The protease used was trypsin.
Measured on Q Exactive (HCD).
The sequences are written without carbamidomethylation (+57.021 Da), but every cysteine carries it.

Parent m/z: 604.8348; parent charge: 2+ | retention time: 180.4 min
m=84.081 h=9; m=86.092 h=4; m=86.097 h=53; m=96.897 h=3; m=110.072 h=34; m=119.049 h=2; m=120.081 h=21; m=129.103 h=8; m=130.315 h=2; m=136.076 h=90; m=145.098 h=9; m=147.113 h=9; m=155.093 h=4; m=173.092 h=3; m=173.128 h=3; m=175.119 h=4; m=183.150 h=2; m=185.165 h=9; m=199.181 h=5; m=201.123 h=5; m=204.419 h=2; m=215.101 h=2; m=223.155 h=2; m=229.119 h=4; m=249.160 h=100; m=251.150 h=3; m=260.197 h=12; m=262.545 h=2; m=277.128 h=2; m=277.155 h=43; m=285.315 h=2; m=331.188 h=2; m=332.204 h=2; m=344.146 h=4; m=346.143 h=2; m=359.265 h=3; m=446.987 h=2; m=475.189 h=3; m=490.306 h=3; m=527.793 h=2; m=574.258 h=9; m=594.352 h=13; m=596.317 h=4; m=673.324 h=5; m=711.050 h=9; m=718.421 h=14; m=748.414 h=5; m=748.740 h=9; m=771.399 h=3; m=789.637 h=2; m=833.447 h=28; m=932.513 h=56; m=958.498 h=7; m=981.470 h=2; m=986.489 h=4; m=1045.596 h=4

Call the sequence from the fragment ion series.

The uncharged mass of the precursor at m/z 604.8348 (2+) is 1207.655 Da.

y fragments, read from the C-terminus, starting with one water and one proton (19.018):
y1 147.113: +128.095 = K
y2 260.197: +113.084 = L/I
y3 359.265: +99.068 = V
y4 490.306: +131.041 = M
y6 718.421: +228.115 = a mass that would fit D + L/I, or E + V
y7 833.447: +115.026 = D
y8 932.513: +99.066 = V
y9 1045.596: +113.083 = L/I
MH+ minus the last y ion: 163.07 = Y

Reading, N- to C-terminus: YLVD<228.115>MVLK (unresolved stretches are given as masses). L stands for leucine or isoleucine, which have the same mass.

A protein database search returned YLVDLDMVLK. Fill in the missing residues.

Gap 228.115 -> LD (228.111)
Its calculated mass is 1207.652 Da, and the precursor gives 1207.655.

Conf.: 99%
Labelled peaks:
249.160: a2
136.076: Y immonium
932.513: y8
86.097: L/I immonium
277.155: b2
833.447: y7
718.421: y6
260.197: y2
84.081: K-NH3 immonium
147.113: y1
129.103: y1-H2O
201.123: int DL-CO
344.146: int DLD
1045.596: y9
596.317: precursor-NH3²⁺
229.119: int DL
490.306: y4
359.265: y3
475.189: int DLDM
346.143: int DMV
215.101: int VD